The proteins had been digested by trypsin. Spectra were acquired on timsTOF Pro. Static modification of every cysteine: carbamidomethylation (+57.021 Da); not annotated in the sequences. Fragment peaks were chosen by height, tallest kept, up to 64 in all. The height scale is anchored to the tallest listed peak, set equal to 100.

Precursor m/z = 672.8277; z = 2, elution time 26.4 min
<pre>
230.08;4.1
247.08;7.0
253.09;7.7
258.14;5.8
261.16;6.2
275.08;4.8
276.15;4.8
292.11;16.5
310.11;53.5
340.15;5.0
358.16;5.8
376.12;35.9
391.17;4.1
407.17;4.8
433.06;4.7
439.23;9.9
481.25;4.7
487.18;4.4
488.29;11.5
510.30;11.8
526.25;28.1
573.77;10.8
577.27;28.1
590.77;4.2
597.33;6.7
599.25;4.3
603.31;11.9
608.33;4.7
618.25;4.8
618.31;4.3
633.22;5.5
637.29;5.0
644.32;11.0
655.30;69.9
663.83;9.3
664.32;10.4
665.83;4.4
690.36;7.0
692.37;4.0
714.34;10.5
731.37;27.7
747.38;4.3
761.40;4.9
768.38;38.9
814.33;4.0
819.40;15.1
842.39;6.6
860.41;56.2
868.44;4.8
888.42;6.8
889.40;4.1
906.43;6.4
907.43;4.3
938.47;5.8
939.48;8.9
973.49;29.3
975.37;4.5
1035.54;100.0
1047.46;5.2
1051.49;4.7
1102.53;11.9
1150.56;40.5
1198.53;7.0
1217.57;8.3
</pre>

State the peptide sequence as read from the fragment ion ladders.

Neutral mass 1343.641 Da (precursor m/z 672.8277, 2+).

y series (read from the C-terminus; start 19.018, water plus a proton):
y2 276.15: +257.13 = a gap consistent with A + W, or E + K, or R + T
y3 439.23: +163.08 = Y
y4 526.25: +87.02 = S
y5 655.30: +129.05 = E
y6 768.38: +113.08 = L/I
y8 938.47: +170.09 = a gap consistent with A + V, or G + L/I
y9 1035.54: +97.07 = P
y10 1150.56: +115.02 = D
What remains between the final y ion and the whole peptide (MH+)? 194.09 = a gap consistent with G + H, or P + P

The b series is read from the N-terminus and starts from a proton (1.007):
b(n) 310.11: +309.10 = an unassigned stretch
b(n) 407.17: +97.06 = P
b(n) 577.27: +170.10 = a gap consistent with A + V, or G + L/I
b(n) 690.36: +113.09 = L/I
b(n) 819.40: +129.04 = E
b(n) 906.43: +87.03 = S
b(n) 1198.53: +292.10 = a gap consistent with E + Y
Whole peptide (MH+, less water) minus the last b ion: 128.11 = K

From b 1198.53, y 276.15 and the neutral mass: 129.02 = E

Partial sequence: {194.09}DP{170.10}LESYEK. L is written for L/I.

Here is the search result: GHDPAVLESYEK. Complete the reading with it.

- GH: calculated 194.080, observed 194.09
- AV: calculated 170.106, observed 170.10
Whole peptide: calculated 1343.636 Da, measured 1343.641.

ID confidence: 99%
Ions assigned:
1035.54 y9+
655.30 y5+
310.11 b3+
1150.56 y10+
768.38 y6+
577.27 b6+
526.25 y4+
292.11 b3-H2O+
819.40 b8+
644.32 y11++
664.32 parent-NH3++
439.23 y3+
663.83 parent-H2O++
253.09 internal HD
690.36 b7+
1198.53 b11+
888.42 b9-H2O+
597.33 internal PAVLES
906.43 b9+
938.47 y8+
258.14 y2-H2O+
637.29 y5-H2O+
276.15 y2+
407.17 b4+
1051.49 b10-H2O+
590.77 b11-H2O++